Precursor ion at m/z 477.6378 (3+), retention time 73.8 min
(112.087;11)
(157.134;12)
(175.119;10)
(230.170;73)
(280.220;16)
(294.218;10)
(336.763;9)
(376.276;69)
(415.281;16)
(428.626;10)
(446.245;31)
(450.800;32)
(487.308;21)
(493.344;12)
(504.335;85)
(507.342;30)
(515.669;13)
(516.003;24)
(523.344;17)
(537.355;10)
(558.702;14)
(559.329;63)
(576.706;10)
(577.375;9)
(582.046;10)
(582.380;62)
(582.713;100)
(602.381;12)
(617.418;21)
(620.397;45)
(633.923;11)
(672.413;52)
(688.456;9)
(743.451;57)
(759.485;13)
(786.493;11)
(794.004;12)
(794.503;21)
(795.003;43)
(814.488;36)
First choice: [+229.1629]-SELIAAIQK[+229.1629]
Estimated confidence: 99%
Formula: C59[13C]8H117N13[15N]2O18 | Error: +0.4 ppm | Explained intensity: 47% | Bond coverage: 7 of 8 | Neutral mass: 1429.892 Da
Ion assignments: 230.170 = whole tag | 376.276 = y1 | 446.245 = b2 | 487.308 = y2-NH3 | 504.335 = y2 | 559.329 = b3 | 617.418 = y3 | 672.413 = b4 | 688.456 = y4 | 743.451 = b5 | 786.493 = a6 | 814.488 = b6

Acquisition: Taxonomy: Synechococcus elongatus PCC 7942 = FACHB-805. Protease for the digest: trypsin. The spectra come from Orbitrap Fusion Lumos, and fragmentation was by HCD.